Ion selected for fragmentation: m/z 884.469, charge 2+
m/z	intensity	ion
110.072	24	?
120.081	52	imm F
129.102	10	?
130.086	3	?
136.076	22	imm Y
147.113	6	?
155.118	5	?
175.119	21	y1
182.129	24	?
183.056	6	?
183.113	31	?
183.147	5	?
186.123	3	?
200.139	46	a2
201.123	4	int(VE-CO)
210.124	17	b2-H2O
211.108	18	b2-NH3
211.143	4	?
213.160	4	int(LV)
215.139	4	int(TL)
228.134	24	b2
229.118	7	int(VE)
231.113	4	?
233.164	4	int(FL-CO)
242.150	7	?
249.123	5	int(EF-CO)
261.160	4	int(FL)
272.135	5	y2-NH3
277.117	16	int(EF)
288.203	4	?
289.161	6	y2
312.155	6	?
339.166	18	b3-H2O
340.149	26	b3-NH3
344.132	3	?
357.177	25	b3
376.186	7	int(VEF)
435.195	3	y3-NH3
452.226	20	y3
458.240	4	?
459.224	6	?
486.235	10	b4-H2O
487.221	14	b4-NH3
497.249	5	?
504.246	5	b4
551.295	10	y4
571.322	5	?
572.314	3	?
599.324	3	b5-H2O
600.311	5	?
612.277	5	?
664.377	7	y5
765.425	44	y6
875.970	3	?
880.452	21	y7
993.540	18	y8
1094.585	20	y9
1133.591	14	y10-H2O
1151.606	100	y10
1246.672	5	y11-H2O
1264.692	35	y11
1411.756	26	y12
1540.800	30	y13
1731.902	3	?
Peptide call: QVEFLGTLDTLVYNR
Estimated probability: 99%
Mods: none | Formula: C80H126N20O25 | Monoisotopic mass: 1766.9203 Da | Explained intensity: 79% | Stretches of unproven order: Q1-V2

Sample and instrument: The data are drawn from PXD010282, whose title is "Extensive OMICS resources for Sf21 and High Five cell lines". Organisms in this study: Spodoptera frugiperda and Trichoplusia ni. Experimental condition: strain: Sf21; material: cells; extract: tryptic peptides, high pH reversed-phase prefractionated; method: MaxQuant Andromeda peak list, HCD FTMS. Digestion: trypsin. Where isotope peaks gave a fragment's charge, it was converted to its singly charged m/z.